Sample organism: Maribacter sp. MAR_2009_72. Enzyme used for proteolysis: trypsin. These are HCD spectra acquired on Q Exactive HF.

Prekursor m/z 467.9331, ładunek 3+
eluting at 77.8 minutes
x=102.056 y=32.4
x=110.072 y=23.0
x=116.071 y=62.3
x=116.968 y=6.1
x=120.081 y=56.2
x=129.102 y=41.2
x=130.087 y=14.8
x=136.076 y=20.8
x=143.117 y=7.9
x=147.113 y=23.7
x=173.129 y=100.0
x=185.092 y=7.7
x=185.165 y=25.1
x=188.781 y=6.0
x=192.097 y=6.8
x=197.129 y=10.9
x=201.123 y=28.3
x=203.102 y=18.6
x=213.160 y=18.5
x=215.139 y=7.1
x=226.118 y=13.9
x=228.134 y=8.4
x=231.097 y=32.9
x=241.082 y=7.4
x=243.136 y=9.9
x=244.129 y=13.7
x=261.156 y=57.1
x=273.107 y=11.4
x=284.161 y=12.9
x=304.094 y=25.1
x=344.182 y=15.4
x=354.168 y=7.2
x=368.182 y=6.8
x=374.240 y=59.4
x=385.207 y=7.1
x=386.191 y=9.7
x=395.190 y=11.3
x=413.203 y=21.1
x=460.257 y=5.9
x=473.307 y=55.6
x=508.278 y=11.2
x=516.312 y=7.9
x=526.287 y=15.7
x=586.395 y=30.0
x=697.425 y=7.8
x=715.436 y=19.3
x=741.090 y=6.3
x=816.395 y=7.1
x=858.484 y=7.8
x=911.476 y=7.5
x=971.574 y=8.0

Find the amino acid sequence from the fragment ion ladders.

The precursor sits at m/z 467.9331 with charge 3+, so the neutral mass is 1400.777 Da.

Take water plus a proton (19.018) as the start and read the y series from the C-terminus:
y1 147.113: +128.095 = K
y2 261.156: +114.043 = N
y3 374.240: +113.084 = L/I
y4 473.307: +99.067 = V
y5 586.395: +113.088 = L/I
y6 715.436: +129.041 = E
y7 858.484: +143.048 = E(+14.02)
y8 971.574: +113.090 = L/I
Interval from the last y ion to the full peptide (MH+): 430.21 = residues not identified by this step

Starting from a proton (1.007), the b series reads from the N-terminus:
b2 201.123: +200.116 = maybe L/I + S, or T + V; order not shown
b? 816.395: +615.272 = residues not identified by this step

Joining the ladders at b 201.123 and y 971.574: 230.10 = maybe E + T, or M + V; order not shown

Reading, N- to C-terminus: {200.116}{230.10}LE[Methyl]ELVLNK (unresolved stretches are given as masses). Mass does not tell L from I, so L stands for either.

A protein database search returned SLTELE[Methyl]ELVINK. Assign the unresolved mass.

SL weighs 200.116, for the gap of 200.116.
TE weighs 230.090, for the gap of 230.10.
Its calculated mass is 1400.776 Da, and the precursor gives 1400.777.

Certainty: 90%
Peak annotations: 102.056 immonium E | 129.102 y1-H2O | 130.087 y1-NH3 | 147.113 y1 | 173.129 a2 | 185.165 internal-LV-CO | 197.129 internal-LT-H2O | 201.123 b2 | 203.102 internal-TE-CO | 213.160 internal-LV | 215.139 internal-LT | 228.134 internal-IN | 231.097 internal-TE | 243.136 internal-EL | 244.129 y2-NH3 | 261.156 y2 | 273.107 internal-E[Methyl]E | 284.161 b3-H2O | 344.182 internal-LTE | 368.182 internal-ELE[Methyl]-H2O | 374.240 y3 | 386.191 internal-ELE[Methyl] | 413.203 b4-H2O | 473.307 y4 | 526.287 b5-H2O | 586.395 y5 | 697.425 y6-H2O | 715.436 y6 | 816.395 b7 | 858.484 y7 | 911.476 b8-H2O | 971.574 y8